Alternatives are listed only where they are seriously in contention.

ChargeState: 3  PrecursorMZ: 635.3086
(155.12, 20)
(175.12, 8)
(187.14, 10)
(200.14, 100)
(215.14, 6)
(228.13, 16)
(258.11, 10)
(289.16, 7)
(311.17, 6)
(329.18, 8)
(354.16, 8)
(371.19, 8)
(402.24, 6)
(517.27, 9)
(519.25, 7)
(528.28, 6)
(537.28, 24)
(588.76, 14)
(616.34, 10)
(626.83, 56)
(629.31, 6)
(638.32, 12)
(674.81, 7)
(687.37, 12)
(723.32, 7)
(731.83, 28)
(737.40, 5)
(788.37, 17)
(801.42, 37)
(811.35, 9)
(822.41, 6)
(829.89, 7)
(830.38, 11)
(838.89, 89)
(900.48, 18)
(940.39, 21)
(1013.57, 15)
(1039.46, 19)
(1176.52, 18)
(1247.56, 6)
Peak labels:
175.12 y1
187.14 internal IT-28
200.14 a2
215.14 internal IT
228.13 b2
289.16 y2
311.17 b3-18
329.18 b3
519.25 y4
588.76 y9(2+)
629.31 precursor-18(3+)
674.81 y11(2+)
723.32 y12-17(2+)
731.83 y12(2+)
788.37 y13(2+)
811.35 y6
829.89 y14-18(2+)
830.38 y14-17(2+)
838.89 y14(2+)
940.39 y7
1039.46 y8
1176.52 y9
1247.56 y10
Interpretation: [+57.0215]-GITINTAHVEYETENR
Assignment confidence: 65%
Other candidates: none of these (35%)
Precursor neutral mass: 1902.904 Da

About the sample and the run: The protein sample was treated with trypsin for digestion. Fragmentation: HCD; instrument: Q Exactive.